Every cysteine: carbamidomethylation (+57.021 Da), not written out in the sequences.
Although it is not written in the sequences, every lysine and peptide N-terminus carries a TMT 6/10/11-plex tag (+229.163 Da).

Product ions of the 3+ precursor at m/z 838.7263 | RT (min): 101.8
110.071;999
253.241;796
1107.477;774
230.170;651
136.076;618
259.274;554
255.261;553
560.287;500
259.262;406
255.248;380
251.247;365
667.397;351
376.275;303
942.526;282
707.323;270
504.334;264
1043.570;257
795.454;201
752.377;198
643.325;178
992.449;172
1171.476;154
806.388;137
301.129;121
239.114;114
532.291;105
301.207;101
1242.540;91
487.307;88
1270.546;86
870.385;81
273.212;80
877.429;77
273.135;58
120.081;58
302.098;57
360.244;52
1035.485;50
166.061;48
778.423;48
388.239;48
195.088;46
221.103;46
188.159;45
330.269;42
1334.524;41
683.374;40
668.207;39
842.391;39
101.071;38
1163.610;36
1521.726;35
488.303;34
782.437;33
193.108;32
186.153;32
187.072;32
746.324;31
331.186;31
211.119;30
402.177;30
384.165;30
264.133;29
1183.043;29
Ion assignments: [(376.275, "y1 +K"), (504.334, "y2 +Q"), (667.397, "y3 +Y"), (795.454, "y4 +Q"), (942.526, "y5 +F"), (1043.570, "y6 +T"), (1107.477, "y16++"), (301.207, "b1 +A"), (388.239, "b2 +S"), (560.287, "b4 +GD"), (707.323, "b5 +M(+15.99)"), (870.385, "b6 +Y"), (1171.476, "b9 +ADD"), (487.307, "y2-NH3"), (778.423, "y4-NH3"), (1163.610, "y7-NH3"), (643.325, "b5-CH4SO"), (806.388, "b6-CH4SO"), (877.429, "b7-CH4SO"), (992.449, "b8-CH4SO"), (1270.546, "b10-CH4SO"), (273.212, "a1"), (360.244, "a2"), (532.291, "a4"), (842.391, "a6"), (187.072, "int AD"), (211.119, "int HT-CO"), (221.103, "int HT-H2O"), (239.114, "int HT"), (273.135, "int YH-CO"), (301.129, "int YH"), (302.098, "int ADD"), (384.165, "int YHT-H2O"), (402.177, "int YHT"), (101.071, "immonium Q"), (110.071, "immonium H"), (120.081, "immonium F"), (136.076, "immonium Y"), (230.170, "cleaved tag")]
What it could be: {"ASGDM(+15.99)YADDYHTFQYQK": "99%"}
Modified residues: oxidation on M5 | Chemical formula: C106[13C]8H162N24[15N]2O36S | Backbone bonds with an ion: 12 of 16 | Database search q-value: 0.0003 | Protein: Neutral alpha-glucosidase AB (MGAL_10B088361, A0A8B6E2Z9) | Stretches of unproven order: G3-D4, A7-D9, Y10-H11

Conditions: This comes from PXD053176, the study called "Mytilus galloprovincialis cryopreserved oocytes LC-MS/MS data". The sample under study is from Mytilus galloprovincialis. Conditions of this sample: material: oocytes; multiplexed conditions: seawater control, DMSO 1.5 M, ethylene glycol 1.5 M, each cryoprotectant with flash freezing or monitored slow freezing; fraction: 3. Proteins were digested with trypsin. Spectra from LTQ Orbitrap Elite.